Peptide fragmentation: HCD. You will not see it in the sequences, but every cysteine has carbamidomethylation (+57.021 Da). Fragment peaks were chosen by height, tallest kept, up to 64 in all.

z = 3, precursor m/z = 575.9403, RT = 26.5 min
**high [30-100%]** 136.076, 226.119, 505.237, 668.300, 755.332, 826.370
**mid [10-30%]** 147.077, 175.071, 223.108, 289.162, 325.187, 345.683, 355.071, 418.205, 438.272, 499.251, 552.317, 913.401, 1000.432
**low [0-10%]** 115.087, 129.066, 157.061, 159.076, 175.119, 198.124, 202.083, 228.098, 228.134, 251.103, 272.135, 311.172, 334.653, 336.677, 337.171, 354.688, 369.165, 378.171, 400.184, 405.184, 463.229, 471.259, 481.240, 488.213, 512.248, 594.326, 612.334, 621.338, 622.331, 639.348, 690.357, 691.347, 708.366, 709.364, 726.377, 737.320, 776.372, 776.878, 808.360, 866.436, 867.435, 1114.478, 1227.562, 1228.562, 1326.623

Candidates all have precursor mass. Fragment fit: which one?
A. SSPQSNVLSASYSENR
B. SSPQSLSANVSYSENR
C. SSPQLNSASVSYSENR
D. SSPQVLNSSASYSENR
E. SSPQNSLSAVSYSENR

It's D: SSPQVLNSSASYSENR.

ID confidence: confident, 99%
Annotated peaks: y1 at 175.12 | y2 at 289.16 | y3 at 418.21 | y4 at 505.24 | y5 at 668.30 | y5^2 at 334.65 | y6 at 755.33 | y6^2 at 378.17 | y7 at 826.37 | y8 at 913.40 | y9 at 1000.43 | y10 at 1114.48 | y11 at 1227.56 | y12 at 1326.62 | y14^2 at 776.37 | b2 at 175.07 | b4 at 400.18 | b5 at 499.25 | b6 at 612.33 | b7 at 726.38 | y2-17 at 272.14 | y4-17 at 488.21 | y6-18 at 737.32 | y6-18^2 at 369.17 | y7-18 at 808.36 | b2-18 at 157.06 | b5-18 at 481.24 | b6-18 at 594.33 | b7-18 at 708.37 | a2 at 147.08 | a5 at 471.26 | int(SA) at 159.08 | int(PQ-28) at 198.12 | int(NS) at 202.08 | int(SY-28) at 223.11 | int(PQ) at 226.12 | int(QV) at 228.13 | int(SY) at 251.10 | int(PQV) at 325.19 | int(PQVL) at 438.27 | int(PQVLN) at 552.32 | int(PQVLNS) at 639.35 | immonium Y at 136.08 | y14^2 13C at 776.88 | y11 13C at 1228.56